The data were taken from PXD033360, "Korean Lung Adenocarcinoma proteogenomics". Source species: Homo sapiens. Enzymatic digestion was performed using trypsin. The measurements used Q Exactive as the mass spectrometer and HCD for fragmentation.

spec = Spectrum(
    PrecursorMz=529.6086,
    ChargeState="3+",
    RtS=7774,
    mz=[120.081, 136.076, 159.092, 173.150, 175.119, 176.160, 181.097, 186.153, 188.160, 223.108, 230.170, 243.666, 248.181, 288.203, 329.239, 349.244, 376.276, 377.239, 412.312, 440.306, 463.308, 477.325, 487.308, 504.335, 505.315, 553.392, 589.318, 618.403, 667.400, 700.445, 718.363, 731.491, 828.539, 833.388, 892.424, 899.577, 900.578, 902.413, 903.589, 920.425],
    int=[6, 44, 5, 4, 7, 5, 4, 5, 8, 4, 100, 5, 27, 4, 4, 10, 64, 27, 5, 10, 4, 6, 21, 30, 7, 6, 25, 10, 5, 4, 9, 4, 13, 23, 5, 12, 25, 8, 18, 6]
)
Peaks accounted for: 120.081: immonium F, 136.076: immonium Y, 230.170: whole tag, 349.244: a1, 376.276: y1, 377.239: b1, 487.308: y2-17, 504.335: y2, 589.318: b3, 667.400: y3, 718.363: b4, 833.388: b5, 892.424: a6, 902.413: b6-18, 920.425: b6
Interpretation: (+229.16)-FPDEDSYQK(+229.16)
Match confidence: firm
Modified residues: a TMT 6/10/11-plex tag on the N-terminus and a TMT 6/10/11-plex tag on K9
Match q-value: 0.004
Neutral mass: 1585.804 Da
Order not fixed by the main ion series: P2-D3